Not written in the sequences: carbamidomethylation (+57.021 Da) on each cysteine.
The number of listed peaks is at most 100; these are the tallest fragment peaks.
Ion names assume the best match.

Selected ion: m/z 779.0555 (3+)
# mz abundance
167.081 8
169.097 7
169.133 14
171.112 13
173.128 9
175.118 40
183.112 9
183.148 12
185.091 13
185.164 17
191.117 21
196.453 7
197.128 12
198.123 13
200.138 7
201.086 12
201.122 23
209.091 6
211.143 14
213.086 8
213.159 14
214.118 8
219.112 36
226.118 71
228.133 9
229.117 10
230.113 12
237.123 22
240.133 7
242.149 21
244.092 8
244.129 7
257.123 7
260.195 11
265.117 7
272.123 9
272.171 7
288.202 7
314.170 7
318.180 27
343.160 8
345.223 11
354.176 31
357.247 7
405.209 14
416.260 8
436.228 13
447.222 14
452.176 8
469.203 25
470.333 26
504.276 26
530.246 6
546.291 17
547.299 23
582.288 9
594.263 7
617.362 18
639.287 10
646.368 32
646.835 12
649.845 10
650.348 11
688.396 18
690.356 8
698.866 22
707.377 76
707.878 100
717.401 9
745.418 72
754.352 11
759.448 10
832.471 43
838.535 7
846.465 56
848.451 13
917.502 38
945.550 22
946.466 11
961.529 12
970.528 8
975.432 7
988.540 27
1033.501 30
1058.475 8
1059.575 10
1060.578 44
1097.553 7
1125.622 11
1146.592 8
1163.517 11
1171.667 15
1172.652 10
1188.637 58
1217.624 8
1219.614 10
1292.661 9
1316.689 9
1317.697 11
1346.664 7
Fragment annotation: 175.12 (y1 +R) | 405.21 (y3 +TE) | 504.28 (y4 +V) | 617.36 (y5 +I) | 688.40 (y6 +A) | 745.42 (y7 +G) | 846.47 (y8 +T) | 917.50 (y9 +A) | 988.54 (y10 +A) | 1059.58 (y11 +A) | 219.11 (b2 +AF) | 318.18 (b3 +V) | 447.22 (b4 +E) | 546.29 (b5 +V) | 975.43 (b9) | 244.13 (y4-17^2) | 970.53 (y10-18) | 1058.48 (b10-18) | 191.12 (a2) | 214.12 (int AAA) | 230.11 (int ATG) | 242.15 (int GAI) | 272.12 (int EAA) | 343.16 (int EVN)
Best candidate: AFVEVNEEGTEAAAATGAIVTER [99%]
Mods: none | Calculated mass: 2334.1339 Da | Explained intensity: 30% | Bonds covered: 15 of 22 | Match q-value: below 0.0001 | Protein match: Serpin B6 (LOC115569722, A0A671Z2S3) | Residues: 388-410 | Taxon: Sparus aurata | Stretches of unproven order: A1-F2, N6-G9, T10-A12, T21-E22

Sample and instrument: In terms of species, the sample is from Sparus aurata. Conditions of this sample: material: skin mucus; treatment: hypoxia. Enzymatic digestion was performed using trypsin. The instrument used was Q Exactive.